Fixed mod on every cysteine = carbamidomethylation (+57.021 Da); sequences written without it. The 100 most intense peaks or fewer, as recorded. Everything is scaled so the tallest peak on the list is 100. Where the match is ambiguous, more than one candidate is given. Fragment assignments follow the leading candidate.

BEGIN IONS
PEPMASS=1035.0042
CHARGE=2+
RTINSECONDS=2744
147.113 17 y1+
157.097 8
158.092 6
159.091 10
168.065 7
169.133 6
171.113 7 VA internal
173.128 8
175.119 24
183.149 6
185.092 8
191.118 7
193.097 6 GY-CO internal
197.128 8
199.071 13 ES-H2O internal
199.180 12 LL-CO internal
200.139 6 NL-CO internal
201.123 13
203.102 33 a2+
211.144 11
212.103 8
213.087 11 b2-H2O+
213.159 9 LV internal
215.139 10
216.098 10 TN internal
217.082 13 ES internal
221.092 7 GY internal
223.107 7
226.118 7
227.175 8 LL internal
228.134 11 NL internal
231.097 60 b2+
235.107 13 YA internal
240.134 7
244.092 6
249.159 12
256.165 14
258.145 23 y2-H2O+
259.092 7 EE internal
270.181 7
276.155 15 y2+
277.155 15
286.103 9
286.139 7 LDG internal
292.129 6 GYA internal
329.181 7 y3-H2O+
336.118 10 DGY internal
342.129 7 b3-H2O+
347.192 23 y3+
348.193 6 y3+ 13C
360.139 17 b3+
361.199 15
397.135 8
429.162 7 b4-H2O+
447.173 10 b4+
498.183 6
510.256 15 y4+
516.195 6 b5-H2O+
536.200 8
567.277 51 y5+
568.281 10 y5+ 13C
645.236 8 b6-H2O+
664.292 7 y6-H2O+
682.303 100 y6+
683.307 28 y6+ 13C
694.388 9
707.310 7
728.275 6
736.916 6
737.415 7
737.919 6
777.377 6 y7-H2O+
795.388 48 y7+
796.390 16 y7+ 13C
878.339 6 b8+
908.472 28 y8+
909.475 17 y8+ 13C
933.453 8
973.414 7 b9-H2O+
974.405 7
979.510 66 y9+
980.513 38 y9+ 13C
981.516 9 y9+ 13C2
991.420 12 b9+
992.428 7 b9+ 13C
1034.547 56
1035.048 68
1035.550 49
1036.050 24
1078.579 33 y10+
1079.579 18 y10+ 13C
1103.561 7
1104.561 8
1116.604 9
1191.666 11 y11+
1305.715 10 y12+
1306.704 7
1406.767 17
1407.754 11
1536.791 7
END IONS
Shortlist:
  TEESSETNLVALLDGYAEK: 99%
Monoisotopic mass: 2067.9848 Da
Matched intensity: 62%
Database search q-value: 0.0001
Measured neutral mass: 2067.994 Da

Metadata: Species: Roseburia intestinalis L1-82. Sample details: strain: L1-82; genome: PRJNA30005; medium: YCFA with 0.5% glucose; time: mid-exponential phase. Protease used: trypsin. The measurements used Q Exactive as the mass spectrometer and HCD for fragmentation.